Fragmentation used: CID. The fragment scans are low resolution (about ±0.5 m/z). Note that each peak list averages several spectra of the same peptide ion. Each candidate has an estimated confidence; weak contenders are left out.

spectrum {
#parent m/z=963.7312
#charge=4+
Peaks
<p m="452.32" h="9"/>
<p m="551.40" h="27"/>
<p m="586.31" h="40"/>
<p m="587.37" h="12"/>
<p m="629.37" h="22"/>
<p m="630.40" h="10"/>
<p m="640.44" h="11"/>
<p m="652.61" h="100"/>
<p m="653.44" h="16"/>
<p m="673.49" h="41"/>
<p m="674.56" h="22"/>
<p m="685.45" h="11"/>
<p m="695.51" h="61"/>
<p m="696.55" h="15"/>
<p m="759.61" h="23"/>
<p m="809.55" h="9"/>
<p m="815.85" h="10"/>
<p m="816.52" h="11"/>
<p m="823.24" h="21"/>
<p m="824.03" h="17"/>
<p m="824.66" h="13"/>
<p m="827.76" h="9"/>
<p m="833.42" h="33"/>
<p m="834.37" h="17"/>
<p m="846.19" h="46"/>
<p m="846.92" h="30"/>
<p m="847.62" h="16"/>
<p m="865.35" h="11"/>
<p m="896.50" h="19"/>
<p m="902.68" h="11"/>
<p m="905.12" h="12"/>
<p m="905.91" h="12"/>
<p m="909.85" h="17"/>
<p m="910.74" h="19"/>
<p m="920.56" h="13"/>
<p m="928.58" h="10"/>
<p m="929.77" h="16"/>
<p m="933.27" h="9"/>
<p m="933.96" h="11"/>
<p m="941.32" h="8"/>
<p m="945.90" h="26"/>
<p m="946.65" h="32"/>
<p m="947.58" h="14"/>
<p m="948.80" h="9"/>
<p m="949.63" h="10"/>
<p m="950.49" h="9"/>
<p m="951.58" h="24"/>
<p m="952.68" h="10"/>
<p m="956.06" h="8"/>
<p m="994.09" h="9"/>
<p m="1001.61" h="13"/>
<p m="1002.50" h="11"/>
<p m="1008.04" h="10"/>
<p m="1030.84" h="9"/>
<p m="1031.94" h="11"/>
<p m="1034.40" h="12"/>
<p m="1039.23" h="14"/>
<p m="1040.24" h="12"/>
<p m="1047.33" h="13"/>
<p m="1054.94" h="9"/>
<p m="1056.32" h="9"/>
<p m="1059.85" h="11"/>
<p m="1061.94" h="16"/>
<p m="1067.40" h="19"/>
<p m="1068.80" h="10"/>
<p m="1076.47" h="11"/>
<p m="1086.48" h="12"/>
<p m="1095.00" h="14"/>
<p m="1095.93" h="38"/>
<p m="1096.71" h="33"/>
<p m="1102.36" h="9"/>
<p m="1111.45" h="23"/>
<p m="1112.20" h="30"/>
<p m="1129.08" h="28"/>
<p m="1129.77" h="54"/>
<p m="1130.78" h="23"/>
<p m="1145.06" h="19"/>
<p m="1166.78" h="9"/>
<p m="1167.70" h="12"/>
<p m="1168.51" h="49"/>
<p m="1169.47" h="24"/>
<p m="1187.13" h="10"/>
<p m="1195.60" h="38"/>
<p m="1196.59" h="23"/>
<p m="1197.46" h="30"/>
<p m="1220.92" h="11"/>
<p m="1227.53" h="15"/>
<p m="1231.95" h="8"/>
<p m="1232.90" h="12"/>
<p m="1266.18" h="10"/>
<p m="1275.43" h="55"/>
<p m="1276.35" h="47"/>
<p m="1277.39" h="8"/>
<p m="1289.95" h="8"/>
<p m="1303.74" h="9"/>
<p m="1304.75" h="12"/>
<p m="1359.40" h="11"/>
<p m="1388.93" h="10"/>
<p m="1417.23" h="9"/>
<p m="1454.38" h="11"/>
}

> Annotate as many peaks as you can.
y5+ at 586.31, y6+ +S at 673.49, y7+ +C[+57.0215] at 833.42, y8+ +L at 946.65, y13++ at 695.51, y21++ at 1095.00, y24++ +C[+57.0215]TV at 1275.43, y26++ +NI at 1388.93, y27++ +G at 1417.23, b1+ +[+304.2054]-F at 452.32, b2+ +V at 551.40, b7+ at 1076.47, b9+ +NI at 1303.74, b9++ at 652.61, b18++ at 1168.51, b21++ +GAD at 1289.95, b6-H2O+ at 1001.61, y5+ iso1 at 587.37, y6+ iso1 at 674.56, y7+ iso1 at 834.37, y8+ iso1 at 947.58

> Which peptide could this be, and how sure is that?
{"[+304.2054]-FVPNQEGNIC[+57.0215]TVC[+57.0215]DLAVIGADASGLLC[+57.0215]SPSQVR": "near certain"}

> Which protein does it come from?
Coatomer subunit alpha-1 (At1g62020, Q94A40), residues 1184 to 1216.

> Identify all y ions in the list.
y5, y6, y7, y8, y13, y21, y24, y26 and y27.

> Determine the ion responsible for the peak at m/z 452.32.
That peak, m/z 452.32, is b1+: the first residue (F), charge 1+.

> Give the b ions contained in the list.
b1, b2, b7, b9, b18 and b21.